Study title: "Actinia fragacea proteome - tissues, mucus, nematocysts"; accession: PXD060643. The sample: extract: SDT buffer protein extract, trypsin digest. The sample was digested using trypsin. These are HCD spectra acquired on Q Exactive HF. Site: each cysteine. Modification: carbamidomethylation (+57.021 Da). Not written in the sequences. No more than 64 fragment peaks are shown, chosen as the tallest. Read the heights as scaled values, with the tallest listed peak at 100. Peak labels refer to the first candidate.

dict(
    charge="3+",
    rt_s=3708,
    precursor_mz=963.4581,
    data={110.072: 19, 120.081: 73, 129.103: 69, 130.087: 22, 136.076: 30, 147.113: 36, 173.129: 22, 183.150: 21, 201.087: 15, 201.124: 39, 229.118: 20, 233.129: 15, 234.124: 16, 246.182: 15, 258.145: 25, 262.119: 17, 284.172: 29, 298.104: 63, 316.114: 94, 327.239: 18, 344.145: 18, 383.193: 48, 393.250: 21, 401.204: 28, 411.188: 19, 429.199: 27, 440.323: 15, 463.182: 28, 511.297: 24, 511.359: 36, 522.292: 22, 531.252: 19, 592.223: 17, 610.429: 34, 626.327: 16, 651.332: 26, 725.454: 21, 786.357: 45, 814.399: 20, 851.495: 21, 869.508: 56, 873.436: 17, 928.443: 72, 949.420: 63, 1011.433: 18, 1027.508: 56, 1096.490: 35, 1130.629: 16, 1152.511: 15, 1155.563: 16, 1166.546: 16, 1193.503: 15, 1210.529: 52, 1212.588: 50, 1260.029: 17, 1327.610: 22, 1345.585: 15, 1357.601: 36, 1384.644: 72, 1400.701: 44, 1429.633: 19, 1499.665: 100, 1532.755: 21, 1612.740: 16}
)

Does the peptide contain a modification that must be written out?
No, none to report.

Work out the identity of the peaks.
110.072 Imm-H, 120.081 Imm-F, 129.103 y1-H2O, 130.087 y1-NH3, 136.076 Imm-Y, 147.113 y1, 284.172 y2, 298.104 int DEA-H2O, 316.114 int DEA, 327.239 b3, 440.323 b4, 463.182 int PYSD, 511.297 y4, 511.359 b5, 592.223 int PYSDE, 610.429 b6, 626.327 y5, 725.454 b7, 786.357 y6, 851.495 b9-H2O, 869.508 b9, 949.420 y7, 1096.490 y8, 1193.503 y9-NH3, 1210.529 y9, 1357.601 y10

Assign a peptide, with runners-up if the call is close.
KVVLAVDGSPYSDEAFNFYCDNLHK
Confidence: confident

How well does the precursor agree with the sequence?
The theoretical value, m/z 963.4568, yields a relative error of +1.3 ppm.